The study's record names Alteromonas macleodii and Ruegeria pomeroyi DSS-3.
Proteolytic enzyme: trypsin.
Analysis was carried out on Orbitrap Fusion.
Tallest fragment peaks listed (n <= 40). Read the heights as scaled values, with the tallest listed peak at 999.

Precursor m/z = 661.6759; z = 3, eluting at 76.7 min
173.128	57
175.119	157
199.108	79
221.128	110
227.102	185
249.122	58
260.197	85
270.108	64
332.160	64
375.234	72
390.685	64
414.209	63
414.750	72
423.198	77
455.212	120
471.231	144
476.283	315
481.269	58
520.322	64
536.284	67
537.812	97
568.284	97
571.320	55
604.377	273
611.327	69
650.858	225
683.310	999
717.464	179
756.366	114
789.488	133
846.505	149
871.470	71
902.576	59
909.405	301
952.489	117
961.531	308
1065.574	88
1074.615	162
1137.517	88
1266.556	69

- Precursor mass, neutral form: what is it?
  Computed: 1982.006 Da. Method: (m/z − 1.00728) × 3.

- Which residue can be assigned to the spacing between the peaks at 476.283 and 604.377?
  The observed gap, 128.094, agrees with the residue mass of lysine (K), 128.095.

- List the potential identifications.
  - DRAAGPDPELDELKTSIR, probability 99%

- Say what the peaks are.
  m/z 175.12: y1
m/z 199.11: internal PE-28
m/z 227.10: internal PE
m/z 270.11: internal GPD
m/z 375.23: y3
m/z 390.69: b8(2+)
m/z 414.21: b4
m/z 414.75: y7-18(2+)
m/z 455.21: internal DPEL
m/z 471.23: b5
m/z 476.28: y4
m/z 481.27: y8(2+)
m/z 537.81: y9(2+)
m/z 568.28: b6
m/z 604.38: y5
m/z 650.86: y11(2+)
m/z 683.31: b7
m/z 717.46: y6
m/z 846.51: y7
m/z 909.41: b9
m/z 961.53: y8
m/z 1074.62: y9
m/z 1137.52: b11
m/z 1266.56: b12

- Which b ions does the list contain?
  b4, b5, b6, b7, b8, b9, b11 and b12.

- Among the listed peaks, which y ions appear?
  y1, y3, y4, y5, y6, y7, y8, y9 and y11.

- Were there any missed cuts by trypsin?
  No cut occurred after R2 and K14, so the count is 2.

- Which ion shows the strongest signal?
  m/z 683.310 is assigned as b7, that is, the first 7 residues (DRAAGPD), charge 1+.